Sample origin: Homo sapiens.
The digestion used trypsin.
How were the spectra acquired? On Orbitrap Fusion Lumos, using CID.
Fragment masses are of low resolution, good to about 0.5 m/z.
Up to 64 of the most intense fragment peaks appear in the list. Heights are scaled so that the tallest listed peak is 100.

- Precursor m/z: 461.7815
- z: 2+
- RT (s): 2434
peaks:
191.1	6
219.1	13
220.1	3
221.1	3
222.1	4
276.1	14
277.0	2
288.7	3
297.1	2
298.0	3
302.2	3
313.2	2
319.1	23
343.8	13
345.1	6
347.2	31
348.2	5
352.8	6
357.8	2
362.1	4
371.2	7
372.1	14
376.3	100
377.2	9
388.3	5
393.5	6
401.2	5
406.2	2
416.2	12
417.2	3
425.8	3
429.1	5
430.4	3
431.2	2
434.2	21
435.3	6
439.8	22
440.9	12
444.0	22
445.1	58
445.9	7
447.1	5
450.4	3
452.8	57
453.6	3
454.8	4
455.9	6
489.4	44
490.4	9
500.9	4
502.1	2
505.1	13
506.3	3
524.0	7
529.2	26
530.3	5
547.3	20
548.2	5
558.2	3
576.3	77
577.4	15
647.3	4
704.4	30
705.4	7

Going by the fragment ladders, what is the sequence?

With a charge of 2+, the precursor at m/z 461.7815 amounts to 921.548 Da as a neutral molecule.

From the C-terminus, the y series, with water plus one proton (19.018) as its origin:
y1 376.3: +357.3 = K(+229.16)
y2 489.4: +113.1 = L/I
y3 576.3: +86.9 = S
y4 647.3: +71.0 = A
y5 704.4: +57.1 = G
Subtract the last y ion from the whole peptide (MH+): 218.2 = a gap (could be A + F, or A + M(+15.99), or M + S, in either order)

b ladder, starting at 1.007 for a proton, read from the N-terminus:
b2 219.1: +218.1 = a gap (could be A + F, or A + M(+15.99), or M + S, in either order)
b3 276.1: +57.0 = G
b4 347.2: +71.1 = A
b5 434.2: +87.0 = S
b6 547.3: +113.1 = L/I
From the last b ion to the whole peptide (MH+ - H2O): 357.2 = K(+229.16)

Sequence with mass gaps: [gap 218.1]GASLK[TMT6plex]. Leu and Ile weigh the same, so both are written L.

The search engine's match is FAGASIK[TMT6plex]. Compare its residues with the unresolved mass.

FA accounts for the 218.1 gap (calc. 218.106).
Whole peptide: calculated 921.549 Da, measured 921.548.

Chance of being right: 99%
Fragment matches:
mz,ion
191.1,a2
219.1,b2
276.1,b3
347.2,b4
376.3,y1
377.2,y1+i
416.2,b5-H2O
417.2,b5-H2O+i
434.2,b5
435.3,b5+i
452.8,precursor-H2O(2+)
489.4,y2
490.4,y2+i
529.2,b6-H2O
530.3,b6-H2O+i
547.3,b6
548.2,b6+i
576.3,y3
577.4,y3+i
647.3,y4
704.4,y5
705.4,y5+i